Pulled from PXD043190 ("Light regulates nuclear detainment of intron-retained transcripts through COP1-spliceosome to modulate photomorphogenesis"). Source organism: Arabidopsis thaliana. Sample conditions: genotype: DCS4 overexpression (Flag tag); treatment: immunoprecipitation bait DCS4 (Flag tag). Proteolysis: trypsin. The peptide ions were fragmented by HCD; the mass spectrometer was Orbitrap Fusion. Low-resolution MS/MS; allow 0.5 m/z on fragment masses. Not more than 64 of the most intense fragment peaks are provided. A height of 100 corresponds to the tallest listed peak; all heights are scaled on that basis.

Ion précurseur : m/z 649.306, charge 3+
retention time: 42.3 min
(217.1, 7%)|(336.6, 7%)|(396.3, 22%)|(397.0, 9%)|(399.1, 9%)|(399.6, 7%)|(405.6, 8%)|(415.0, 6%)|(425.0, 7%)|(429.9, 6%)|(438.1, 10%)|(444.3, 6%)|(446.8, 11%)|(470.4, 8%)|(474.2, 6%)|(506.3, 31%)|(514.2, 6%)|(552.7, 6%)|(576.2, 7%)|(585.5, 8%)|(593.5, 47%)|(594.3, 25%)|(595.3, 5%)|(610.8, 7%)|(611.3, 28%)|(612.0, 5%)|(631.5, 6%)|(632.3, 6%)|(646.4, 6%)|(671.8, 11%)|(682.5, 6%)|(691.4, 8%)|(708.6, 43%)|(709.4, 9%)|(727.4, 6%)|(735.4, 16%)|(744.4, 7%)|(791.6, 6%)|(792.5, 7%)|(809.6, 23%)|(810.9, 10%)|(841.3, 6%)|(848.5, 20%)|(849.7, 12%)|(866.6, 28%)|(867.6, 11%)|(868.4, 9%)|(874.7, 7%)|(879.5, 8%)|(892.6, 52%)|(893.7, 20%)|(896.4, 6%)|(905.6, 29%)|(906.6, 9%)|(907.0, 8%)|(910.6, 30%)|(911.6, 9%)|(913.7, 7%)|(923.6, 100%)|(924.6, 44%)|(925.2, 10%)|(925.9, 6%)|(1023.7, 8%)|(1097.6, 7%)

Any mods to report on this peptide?
None to report.

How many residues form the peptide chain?
Residue count: 18.

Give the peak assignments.
- y(4), 506.3
- y(5) +S, 593.5
- y(8) +GTD, 866.6
- y(9) +G, 923.6
- b(8), 910.6
- b(9) +I, 1023.7
- y(9)-H2O, 905.6
- b(8)-H2O, 892.6
- y(6) or b(6), 708.6
- y(7) or b(7), 809.6
- y(8) isotope, 867.6
- b(8)-H2O isotope, 893.7
- y(9)-H2O isotope, 906.6
- b(8) isotope, 911.6
- y(9) isotope, 924.6

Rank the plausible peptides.
  FNHPDPTTIGGTDSPSFR (prob. 99%)

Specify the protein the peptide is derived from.
Zinc finger CCCH domain-containing protein 43 (At3g48440, Q9STM4), residues 227 to 244 (not unique: other genes encoding it, 4).

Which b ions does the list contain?
b8 and b9.

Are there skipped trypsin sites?
No site was missed.

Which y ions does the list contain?
y4, y5, y8 and y9.